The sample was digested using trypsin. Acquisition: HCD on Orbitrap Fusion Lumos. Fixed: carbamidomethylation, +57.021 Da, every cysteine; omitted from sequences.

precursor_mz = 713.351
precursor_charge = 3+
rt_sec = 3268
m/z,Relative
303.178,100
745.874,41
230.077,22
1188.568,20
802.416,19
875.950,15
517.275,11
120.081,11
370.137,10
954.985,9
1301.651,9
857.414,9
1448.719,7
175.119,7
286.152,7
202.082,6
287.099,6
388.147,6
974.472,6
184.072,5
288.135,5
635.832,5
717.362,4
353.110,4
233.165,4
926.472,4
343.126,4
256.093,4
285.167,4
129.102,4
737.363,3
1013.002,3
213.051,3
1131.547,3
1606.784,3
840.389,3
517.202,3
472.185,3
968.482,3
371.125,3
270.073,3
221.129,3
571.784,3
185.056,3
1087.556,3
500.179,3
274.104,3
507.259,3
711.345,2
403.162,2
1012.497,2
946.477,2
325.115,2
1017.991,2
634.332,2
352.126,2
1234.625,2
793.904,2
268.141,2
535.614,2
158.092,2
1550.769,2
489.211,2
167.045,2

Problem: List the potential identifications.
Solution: NDGTFIGYKERPQDVDQR (0.99)

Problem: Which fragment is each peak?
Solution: y1 175.119, y2 303.178, y4 517.275, y7 857.414, y8++ 507.259, y9++ 571.784, y10++ 635.832, y11++ 717.362, y12++ 745.874, y13++ 802.416, y14++ 875.950, y15++ 926.472, y16++ 954.985, y17++ 1012.497, b2 230.077, b3 287.099, b4 388.147, y1-NH3 158.092, y2-H2O 285.167, y2-NH3 286.152, y7-NH3 840.389, y12-NH3++ 737.363, y13-NH3++ 793.904, y16-NH3++ 946.477, b2-NH3 213.051, b3-NH3 270.073, b4-H2O 370.137, b4-NH3 371.125, b5-H2O 517.202, a2 202.082, int DGT-H2O 256.093, int DGT 274.104, Imm-F 120.081, y17++ isotope 1013.002

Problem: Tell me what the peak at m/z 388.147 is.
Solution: mz=388.147; ion=b4; description=the first 4 residues (NDGT), charge 1+

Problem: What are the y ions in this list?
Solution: y1, y2, y4, y7, y8, y9, y10, y11, y12, y13, y14, y15, y16 and y17.

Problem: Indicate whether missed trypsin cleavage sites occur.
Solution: It contains 1, located after K9.